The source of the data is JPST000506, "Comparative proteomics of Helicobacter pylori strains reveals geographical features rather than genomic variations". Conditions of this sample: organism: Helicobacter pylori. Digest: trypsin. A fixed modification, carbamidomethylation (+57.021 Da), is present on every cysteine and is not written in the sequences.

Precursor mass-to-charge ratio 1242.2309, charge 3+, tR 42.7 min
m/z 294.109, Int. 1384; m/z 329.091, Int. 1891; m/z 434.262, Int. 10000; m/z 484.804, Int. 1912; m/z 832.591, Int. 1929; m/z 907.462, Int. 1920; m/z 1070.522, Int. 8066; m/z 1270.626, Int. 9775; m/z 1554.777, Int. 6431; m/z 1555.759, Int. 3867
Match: QCGATTSGATTAAATSNSPCFQGNLSLYNEMVSSIK
Estimated confidence: 0.60
Could also be: none
Marked peaks:
m/z 294.109, Int. 1384 "?"; m/z 329.091, Int. 1891 "b3-NH3"; m/z 434.262, Int. 10000 "y4"; m/z 484.804, Int. 1912 "?"; m/z 832.591, Int. 1929 "?"; m/z 907.462, Int. 1920 "y8"; m/z 1070.522, Int. 8066 "y9"; m/z 1270.626, Int. 9775 "y11"; m/z 1554.777, Int. 6431 "y14"; m/z 1555.759, Int. 3867 "?"